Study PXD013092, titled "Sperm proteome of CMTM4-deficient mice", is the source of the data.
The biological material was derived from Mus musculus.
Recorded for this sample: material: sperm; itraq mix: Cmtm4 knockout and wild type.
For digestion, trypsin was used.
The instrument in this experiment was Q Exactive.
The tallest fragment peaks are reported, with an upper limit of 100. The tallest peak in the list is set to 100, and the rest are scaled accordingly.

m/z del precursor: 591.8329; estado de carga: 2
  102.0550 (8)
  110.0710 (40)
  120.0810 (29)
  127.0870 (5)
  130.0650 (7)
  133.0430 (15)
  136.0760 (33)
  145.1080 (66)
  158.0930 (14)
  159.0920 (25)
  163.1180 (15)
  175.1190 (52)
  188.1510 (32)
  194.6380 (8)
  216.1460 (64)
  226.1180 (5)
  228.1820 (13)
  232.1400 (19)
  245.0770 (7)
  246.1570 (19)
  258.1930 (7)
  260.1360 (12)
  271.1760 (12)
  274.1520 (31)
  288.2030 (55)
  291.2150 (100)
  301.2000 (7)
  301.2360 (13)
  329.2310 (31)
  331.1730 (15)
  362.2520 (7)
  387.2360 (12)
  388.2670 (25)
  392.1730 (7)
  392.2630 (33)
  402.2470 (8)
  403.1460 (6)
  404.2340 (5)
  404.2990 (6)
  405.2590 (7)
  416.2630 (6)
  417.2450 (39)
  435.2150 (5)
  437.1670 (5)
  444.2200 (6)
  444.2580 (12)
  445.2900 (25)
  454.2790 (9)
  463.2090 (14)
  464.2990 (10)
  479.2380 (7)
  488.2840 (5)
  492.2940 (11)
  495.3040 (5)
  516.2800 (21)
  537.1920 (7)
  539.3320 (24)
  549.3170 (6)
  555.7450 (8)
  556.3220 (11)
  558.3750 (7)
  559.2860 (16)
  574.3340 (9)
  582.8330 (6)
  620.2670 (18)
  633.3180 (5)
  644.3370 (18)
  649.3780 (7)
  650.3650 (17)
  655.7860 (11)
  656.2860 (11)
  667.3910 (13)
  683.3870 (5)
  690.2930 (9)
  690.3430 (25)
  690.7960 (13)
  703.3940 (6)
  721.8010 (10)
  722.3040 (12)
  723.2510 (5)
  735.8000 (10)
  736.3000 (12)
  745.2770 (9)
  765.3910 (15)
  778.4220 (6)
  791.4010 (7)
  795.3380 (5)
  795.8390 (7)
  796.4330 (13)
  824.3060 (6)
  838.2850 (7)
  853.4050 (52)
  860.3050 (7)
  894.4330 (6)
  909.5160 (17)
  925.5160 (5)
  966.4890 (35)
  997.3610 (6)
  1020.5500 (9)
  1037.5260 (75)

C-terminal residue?
Lysine, symbol K.

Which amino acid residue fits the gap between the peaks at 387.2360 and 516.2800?
The observed gap, 129.0440, agrees with the residue mass of glutamate (E), 129.0426.

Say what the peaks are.
102.06 is E immonium; 120.08 is F immonium; 145.11 is tag ion; 246.16 is a1; 274.15 is b1; 291.22 is y1; 387.24 is b2; 392.26 is y2; 488.28 is a3; 516.28 is b3; 539.33 is y3; 582.83 is parent-H2O++; 644.34 is b4; 649.38 is y4-H2O; 650.37 is y4-NH3; 667.39 is y4; 778.42 is y5-H2O; 791.40 is b5; 796.43 is y5; 909.52 is y6

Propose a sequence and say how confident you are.
[+144.1021]-ELEQFTK[+144.1021], 0.99

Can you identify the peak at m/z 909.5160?
m/z 909.5160 is y6: the last 6 residues (LEQFTK), charge 1+.